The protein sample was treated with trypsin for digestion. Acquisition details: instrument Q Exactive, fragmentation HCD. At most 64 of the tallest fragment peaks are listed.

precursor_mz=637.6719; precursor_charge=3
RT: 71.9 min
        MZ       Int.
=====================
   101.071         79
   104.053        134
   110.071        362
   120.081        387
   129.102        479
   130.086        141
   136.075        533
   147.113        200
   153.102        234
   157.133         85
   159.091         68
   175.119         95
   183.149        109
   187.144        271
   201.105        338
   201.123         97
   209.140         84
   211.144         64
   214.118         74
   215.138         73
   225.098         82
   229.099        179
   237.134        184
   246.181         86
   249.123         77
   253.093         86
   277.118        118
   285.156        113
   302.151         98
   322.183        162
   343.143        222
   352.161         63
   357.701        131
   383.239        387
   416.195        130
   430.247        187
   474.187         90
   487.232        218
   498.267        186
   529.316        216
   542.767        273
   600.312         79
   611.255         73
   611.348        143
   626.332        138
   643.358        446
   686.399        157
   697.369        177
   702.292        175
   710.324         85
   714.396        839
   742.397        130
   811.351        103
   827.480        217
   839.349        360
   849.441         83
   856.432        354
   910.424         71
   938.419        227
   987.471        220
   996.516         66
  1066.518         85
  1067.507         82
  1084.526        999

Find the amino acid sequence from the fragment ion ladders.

The precursor at m/z 637.6719 with charge 3+ has a neutral mass of 1909.994 Da.

y series | from C-terminus | start H2O + H+ (19.018):
y1 147.113: +128.095 = K
y2 246.181: +99.068 = V
y3 383.239: +137.058 = H
y4 498.267: +115.028 = D
y5 611.348: +113.081 = L/I
y6 742.397: +131.049 = M
y7 856.432: +114.035 = N
y8 987.471: +131.039 = M
y9 1084.526: +97.055 = P
Intact peptide (MH+) less the final y ion: 826.48 = a gap, not read here

b ladder as read from the N-terminus, with a proton (1.007) as the base:
b(n) 430.247: +429.240 = a gap, not read here
b(n) 529.316: +99.069 = V
b(n) 643.358: +114.042 = N
b(n) 714.396: +71.038 = A
b(n) 827.480: +113.084 = L/I

The steps fix [gap 429.240]VNALPMNMLDHVK, where a mass stands for residues that they leave open. Leu and Ile weigh the same, so both are written L.

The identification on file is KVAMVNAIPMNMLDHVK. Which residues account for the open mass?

429.240 = KVAM (calculated 429.241)
Total: 1909.994 Da calculated, 1909.994 Da from the precursor.

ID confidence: 99%
Assigned peaks: 1084.526 [y9]; 714.396 [b7]; 129.102 [y1-18]; 643.358 [b6]; 383.239 [y3]; 110.071 [H immonium]; 856.432 [y7]; 201.105 [internal PM-28]; 542.767 [y9^2]; 343.143 [internal PMN]; 987.471 [y8]; 827.480 [b8]; 529.316 [b5]; 147.113 [y1]; 430.247 [b4]; 498.267 [y4]; 237.134 [internal HV]; 229.099 [internal PM]; 697.369 [b7-17]; 702.292 [internal PMNMLD]; 322.183 [b6^2]; 686.399 [a7]; 611.348 [y5]; 130.086 [y1-17]; 626.332 [b6-17]; 104.053 [M immonium]; 357.701 [b7^2]; 416.195 [internal AMVN]; 742.397 [y6]; 285.156 [internal VNA]; 302.151 [internal VAM]; 253.093 [internal DH]; 246.181 [y2]; 1066.518 [y9-18]; 209.140 [internal HV-28]; 1067.507 [y9-17]; 225.098 [internal DH-28]; 214.118 [internal VN]; 211.144 [b2-17]; 352.161 [internal DHV]